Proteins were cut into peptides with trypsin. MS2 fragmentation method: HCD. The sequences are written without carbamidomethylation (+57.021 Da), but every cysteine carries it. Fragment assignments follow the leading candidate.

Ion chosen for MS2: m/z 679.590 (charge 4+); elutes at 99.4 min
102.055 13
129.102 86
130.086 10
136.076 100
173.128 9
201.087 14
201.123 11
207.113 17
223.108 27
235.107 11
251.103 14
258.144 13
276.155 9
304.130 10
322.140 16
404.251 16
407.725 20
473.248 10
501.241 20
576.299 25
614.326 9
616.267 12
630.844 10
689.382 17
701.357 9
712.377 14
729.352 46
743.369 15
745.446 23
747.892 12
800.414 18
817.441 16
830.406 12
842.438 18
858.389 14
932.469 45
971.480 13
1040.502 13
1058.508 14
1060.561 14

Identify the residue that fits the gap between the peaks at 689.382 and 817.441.
Gap: 128.059 | Match: glutamine (Q) | Residue mass: 128.059

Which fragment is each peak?
mz,ion
102.055,immonium E
129.102,y1-H2O
130.086,y1-NH3
136.076,immonium Y
201.123,a2
207.113,int(YA-CO)
223.108,int(SY-CO)
235.107,int(YA)
251.103,int(SY)
258.144,y2-H2O
276.155,y2
304.130,int(SYA-H2O)
322.140,int(SYA)
404.251,y3
501.241,int(TRNE)
576.299,y5
630.844,y11++
689.382,y6
701.357,a6
712.377,y12++
729.352,b6
747.892,y13++
800.414,y7-NH3
817.441,y7
842.438,b7
932.469,y8
971.480,b8
1040.502,b9-H2O
1058.508,b9
1060.561,y9

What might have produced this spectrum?
IDTRNELESYAYSLKN(+0.98)QIGDKEK - good, 95%; IDTRNELESYAYSLKNQ(+0.98)IGDKEK - speculative, 5%
Positional isomers that this scan does not fully resolve.